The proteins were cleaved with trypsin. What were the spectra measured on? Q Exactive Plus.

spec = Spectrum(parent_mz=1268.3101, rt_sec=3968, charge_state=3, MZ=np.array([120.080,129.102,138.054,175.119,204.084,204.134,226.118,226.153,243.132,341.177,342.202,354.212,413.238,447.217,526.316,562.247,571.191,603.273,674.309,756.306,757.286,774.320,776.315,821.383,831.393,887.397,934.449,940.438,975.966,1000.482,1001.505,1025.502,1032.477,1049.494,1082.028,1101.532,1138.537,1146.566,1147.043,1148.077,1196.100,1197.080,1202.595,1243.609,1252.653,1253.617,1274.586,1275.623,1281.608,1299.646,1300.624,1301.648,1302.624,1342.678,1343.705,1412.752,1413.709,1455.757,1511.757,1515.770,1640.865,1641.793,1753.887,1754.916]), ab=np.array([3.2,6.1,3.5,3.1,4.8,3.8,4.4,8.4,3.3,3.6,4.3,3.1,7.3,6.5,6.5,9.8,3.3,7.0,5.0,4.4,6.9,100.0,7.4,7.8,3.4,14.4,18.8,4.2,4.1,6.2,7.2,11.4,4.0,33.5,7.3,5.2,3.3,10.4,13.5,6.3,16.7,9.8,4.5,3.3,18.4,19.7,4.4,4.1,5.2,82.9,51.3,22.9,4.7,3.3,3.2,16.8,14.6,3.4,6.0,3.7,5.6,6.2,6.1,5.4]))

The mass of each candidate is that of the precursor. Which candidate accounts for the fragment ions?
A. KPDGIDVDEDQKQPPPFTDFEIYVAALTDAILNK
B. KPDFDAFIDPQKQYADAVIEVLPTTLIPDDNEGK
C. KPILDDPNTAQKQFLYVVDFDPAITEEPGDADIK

B; KPDFDAFIDPQKQYADAVIEVLPTTLIPDDNEGK. Count the b and y ions that match: 2 for A, 26 for B and 1 for C.

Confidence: very high, 99%
Identified fragments:
* 120.080 = immonium F
* 129.102 = y1-H2O
* 204.134 = y2
* 226.118 = int. PQ
* 226.153 = b2
* 243.132 = int. IE
* 341.177 = b3
* 342.202 = int. VIE
* 354.212 = int. PQK
* 413.238 = int. AVIE
* 447.217 = y4
* 562.247 = y5
* 603.273 = b5
* 674.309 = b6
* 756.306 = y7-H2O
* 757.286 = y7-NH3
* 774.320 = y7
* 821.383 = b7
* 887.397 = y8
* 934.449 = b8
* 940.438 = b16++
* 975.966 = b17++
* 1000.482 = y9
* 1025.502 = b18++
* 1032.477 = b9-NH3
* 1049.494 = b9
* 1082.028 = b19++
* 1101.532 = y10
* 1146.566 = b10
* 1196.100 = b21++
* 1202.595 = y11
* 1243.609 = b22-H2O++
* 1252.653 = b22++
* 1274.586 = b11
* 1281.608 = y12-H2O
* 1299.646 = y12
* 1342.678 = b24-H2O++
* 1412.752 = y13
* 1640.865 = y15